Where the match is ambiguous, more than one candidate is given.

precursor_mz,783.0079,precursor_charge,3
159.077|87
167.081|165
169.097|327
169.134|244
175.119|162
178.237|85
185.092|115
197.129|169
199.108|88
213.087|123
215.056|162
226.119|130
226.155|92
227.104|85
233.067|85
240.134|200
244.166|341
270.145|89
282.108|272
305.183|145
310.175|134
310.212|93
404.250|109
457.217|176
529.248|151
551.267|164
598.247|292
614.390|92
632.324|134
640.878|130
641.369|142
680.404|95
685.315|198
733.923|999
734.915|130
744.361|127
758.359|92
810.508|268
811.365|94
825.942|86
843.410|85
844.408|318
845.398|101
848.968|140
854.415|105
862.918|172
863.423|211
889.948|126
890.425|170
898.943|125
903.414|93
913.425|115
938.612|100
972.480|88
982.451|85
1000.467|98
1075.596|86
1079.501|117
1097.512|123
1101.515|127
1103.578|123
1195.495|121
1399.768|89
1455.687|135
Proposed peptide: DGS(+79.97)PDAPATPEKEEVAFSEYK, 85% / DGSPDAPAT(+79.97)PEKEEVAFSEYK, 5%
Modifications: phosphorylation on S3
Molecular formula: C99H148N23O41P
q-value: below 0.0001
Source protein: Microtubule-associated protein 2 (Map2, P20357)
Location: 1350-1370
Neutral mass: 2346.002 Da
Fragment annotation under the best match:
| m/z | ion |
|---|---|
| 310.175 | y2+ |
| 744.361 | y6+ |
| 843.410 | y7+ |
| 972.480 | y8+ |
| 1101.515 | y9+ |
| 551.267 | y9++ |
| 1455.687 | y12+ |
| 862.918 | y15++ |
| 854.415 | y15-NH3++ |
| 863.423 | y15++ 13C |

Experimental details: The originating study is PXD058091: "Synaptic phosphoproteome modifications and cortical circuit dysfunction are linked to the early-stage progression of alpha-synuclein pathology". The sample was prepared from Mus musculus. Recorded for this sample: strain: C57; material: sensorimotor cortex homogenate; treatment: monomeric alpha-synuclein (control); time: 3 months post-injection; extract: phosphopeptide enrichment (PolyMAC). Protease used: trypsin. The peptide ions were fragmented by HCD; the mass spectrometer was Orbitrap Fusion Lumos.